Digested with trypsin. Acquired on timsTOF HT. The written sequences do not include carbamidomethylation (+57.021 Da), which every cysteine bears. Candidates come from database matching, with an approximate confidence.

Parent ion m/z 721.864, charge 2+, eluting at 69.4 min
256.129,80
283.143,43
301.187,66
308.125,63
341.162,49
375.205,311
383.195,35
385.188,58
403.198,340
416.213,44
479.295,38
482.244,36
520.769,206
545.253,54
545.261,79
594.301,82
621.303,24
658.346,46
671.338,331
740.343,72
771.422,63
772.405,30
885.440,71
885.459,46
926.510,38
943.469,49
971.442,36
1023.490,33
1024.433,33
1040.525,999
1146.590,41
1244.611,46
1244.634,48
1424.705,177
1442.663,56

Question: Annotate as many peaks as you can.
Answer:
256.129  b3
301.187  y3
375.205  a4
383.195  int PGDL
385.188  b4-H2O
403.198  b4
416.213  y4
482.244  b5-H2O
520.769  y10 2+
545.253  y5
594.301  y11 2+
658.346  y6
671.338  y13 2+
771.422  y7
943.469  y9
1023.490  y10-NH3
1040.525  y10
1244.611  y12

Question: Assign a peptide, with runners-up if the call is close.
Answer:
- TPGFPGDLIEDGPK 99%

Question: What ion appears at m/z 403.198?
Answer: Ion: b4. m/z: 403.198. Corresponds to the first 4 residues (TPGF), charge 1+.

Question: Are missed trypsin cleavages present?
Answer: No, none.

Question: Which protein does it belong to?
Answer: Virion protein (A0A6M4B7P5, Pseudomonas phage), residues 11 to 24.

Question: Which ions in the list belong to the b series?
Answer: b3 and b4.